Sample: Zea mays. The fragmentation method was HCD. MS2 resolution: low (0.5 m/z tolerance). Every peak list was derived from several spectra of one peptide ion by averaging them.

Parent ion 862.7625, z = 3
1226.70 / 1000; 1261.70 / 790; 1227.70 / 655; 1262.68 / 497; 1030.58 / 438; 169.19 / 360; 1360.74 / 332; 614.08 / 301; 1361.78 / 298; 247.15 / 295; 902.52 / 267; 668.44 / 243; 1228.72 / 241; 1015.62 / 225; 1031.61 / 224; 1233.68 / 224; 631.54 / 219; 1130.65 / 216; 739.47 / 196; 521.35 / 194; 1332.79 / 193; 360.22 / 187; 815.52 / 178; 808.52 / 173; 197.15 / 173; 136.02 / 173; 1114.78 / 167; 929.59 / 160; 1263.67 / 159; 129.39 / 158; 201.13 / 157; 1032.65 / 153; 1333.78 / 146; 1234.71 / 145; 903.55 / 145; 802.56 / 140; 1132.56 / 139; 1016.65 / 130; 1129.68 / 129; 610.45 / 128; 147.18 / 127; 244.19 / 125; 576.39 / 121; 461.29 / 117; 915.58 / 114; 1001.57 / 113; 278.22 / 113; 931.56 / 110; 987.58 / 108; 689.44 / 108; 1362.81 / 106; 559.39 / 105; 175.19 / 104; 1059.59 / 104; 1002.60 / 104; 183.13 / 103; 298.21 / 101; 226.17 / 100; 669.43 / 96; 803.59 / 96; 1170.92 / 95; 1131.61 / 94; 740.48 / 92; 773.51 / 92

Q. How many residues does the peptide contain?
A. 22 residues.

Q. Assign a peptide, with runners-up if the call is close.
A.
#1 MDLYERPLNEVPVTNFFGSVMK (almost certain)

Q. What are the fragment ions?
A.
136.02,imm(Y)
147.18,y1
247.15,b2
278.22,y2
360.22,b3
521.35,y5
614.08,y11++
631.54,b10++
668.44,y6
669.43,y6 iso1
808.52,b6
815.52,y7
929.59,y8
1001.57,b8-NH3
1030.58,y9
1031.61,y9 iso1
1129.68,y10
1132.56,b9
1170.92,y20++
1226.70,y11
1227.70,y11 iso1
1233.68,a10
1261.70,b10
1262.68,b10 iso1
1360.74,b11
1361.78,b11 iso1